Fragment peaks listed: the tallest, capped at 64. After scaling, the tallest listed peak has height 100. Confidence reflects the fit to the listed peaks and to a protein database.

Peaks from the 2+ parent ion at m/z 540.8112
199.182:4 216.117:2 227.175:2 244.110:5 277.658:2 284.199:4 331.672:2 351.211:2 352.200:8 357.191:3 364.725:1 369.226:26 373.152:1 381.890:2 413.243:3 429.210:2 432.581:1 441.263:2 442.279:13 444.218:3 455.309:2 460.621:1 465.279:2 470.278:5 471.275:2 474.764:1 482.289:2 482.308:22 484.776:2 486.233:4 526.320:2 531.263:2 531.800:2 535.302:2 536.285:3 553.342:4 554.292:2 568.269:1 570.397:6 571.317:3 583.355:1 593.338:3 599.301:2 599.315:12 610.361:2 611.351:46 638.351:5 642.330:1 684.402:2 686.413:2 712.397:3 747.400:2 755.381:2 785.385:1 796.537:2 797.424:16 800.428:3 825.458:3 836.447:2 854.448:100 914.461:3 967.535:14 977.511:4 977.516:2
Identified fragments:
y3: 369.226
y4: 482.308
y5: 611.351
y6: 797.424
y7: 854.448
y8: 967.535
b2: 227.175
b3: 284.199
b4: 470.278
b5: 599.315
b6: 712.397
y3-18: 351.211
y3-17: 352.200
y4-17: 465.279
y5-18: 593.338
y7-18: 836.447
a2: 199.182
a4: 442.279
a6: 684.402
precursor-18(2+): 531.800
internal-LGW: 357.191
internal-GWE: 373.152
internal-WEL: 429.210
internal-LGWE: 486.233
Assignment: LLGWELPPR
P(correct): 0.99
Elemental formula: C52H81N13O12; Mass error: -4.5 ppm; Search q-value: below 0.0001; Observed mass: 1079.608 Da; Order taken from the database: P7-R9

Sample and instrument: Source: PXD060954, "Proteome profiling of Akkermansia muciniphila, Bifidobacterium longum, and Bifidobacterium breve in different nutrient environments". Species of origin: Akkermansia muciniphila ATCC BAA-835. Cell pellets lysed in 8 M urea, reduced, FASP alkylation and trypsin digestion, C18 ZipTip desalting; nanoElute C18 (25 cm Aurora) separation on a timsTOF Pro in positive DDA-PASEF mode; spectral counting (NSAF) quantification. Sample details: strain: ATCC BAA-835; treatment: monoculture; medium: BHI base medium; material: cell pellet; time: 24 h. Digestion protease: trypsin. MS/MS acquired on timsTOF Pro.